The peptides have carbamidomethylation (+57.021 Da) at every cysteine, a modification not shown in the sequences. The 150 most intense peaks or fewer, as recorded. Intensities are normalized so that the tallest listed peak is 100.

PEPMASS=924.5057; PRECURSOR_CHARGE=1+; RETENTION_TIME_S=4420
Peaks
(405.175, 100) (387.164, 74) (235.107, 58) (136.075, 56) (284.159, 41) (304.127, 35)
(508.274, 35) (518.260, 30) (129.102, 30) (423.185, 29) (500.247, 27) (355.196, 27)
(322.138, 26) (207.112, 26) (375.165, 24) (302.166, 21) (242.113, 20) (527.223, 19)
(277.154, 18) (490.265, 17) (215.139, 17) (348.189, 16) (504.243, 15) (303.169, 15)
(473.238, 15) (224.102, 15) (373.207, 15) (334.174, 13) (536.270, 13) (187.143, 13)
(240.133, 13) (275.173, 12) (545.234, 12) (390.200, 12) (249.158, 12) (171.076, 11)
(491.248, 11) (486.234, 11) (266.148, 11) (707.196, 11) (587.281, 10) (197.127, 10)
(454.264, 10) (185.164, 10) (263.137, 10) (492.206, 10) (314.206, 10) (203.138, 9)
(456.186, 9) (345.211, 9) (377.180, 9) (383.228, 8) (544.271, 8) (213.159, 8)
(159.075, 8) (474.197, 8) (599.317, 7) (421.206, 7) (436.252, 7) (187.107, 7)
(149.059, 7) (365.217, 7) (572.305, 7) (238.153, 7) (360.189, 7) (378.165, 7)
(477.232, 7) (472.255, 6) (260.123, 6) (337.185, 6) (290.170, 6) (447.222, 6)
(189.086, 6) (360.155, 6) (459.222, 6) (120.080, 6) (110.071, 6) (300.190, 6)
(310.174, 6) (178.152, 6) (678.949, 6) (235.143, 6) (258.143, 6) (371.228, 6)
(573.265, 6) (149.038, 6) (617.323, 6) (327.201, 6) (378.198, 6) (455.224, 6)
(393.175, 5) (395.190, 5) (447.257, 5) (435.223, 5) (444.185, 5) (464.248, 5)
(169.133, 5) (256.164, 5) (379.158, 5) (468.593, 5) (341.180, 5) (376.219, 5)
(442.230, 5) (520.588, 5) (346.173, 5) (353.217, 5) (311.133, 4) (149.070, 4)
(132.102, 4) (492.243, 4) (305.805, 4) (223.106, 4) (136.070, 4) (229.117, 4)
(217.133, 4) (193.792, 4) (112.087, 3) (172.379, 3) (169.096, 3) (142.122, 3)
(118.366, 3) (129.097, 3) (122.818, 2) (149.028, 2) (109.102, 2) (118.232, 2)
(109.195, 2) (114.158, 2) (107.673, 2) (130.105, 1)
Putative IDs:
* YASTIVSAL: 99%
Calculated monoisotopic mass: 923.4964 Da
Explained intensity: 33%
Bonds covered: 7 of 8
Identified fragments:
b4-H2O 405.175
b2 235.107
Imm-Y 136.075
a5 508.274
b5-H2O 518.260
b4 423.185
b3 322.138
a2 207.112
int AST-H2O 242.113
int ASTI 373.207
b5 536.270
int VSA-H2O 240.133
int TIV 314.206
y2 203.138
int AST 260.123
y3 290.170
int IVS 300.190
int VSA 258.143
y4-H2O 371.228
b6-H2O 617.323
a4 395.190
y1 132.102

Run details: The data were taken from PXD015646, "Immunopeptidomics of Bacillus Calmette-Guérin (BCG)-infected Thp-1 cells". The sample: organism: Homo sapiens infected with Mycobacterium bovis BCG; strain: THP-1; material: macrophage-like cells (PMA-differentiated); treatment: infection with BCG-GFP; extract: HLA class I-bound peptides (W6/32 immunoprecipitation); fraction: pooled even HPLC fractions. The spectra come from peptides that were not subjected to protease digestion. The measurements were made on Orbitrap Fusion Lumos.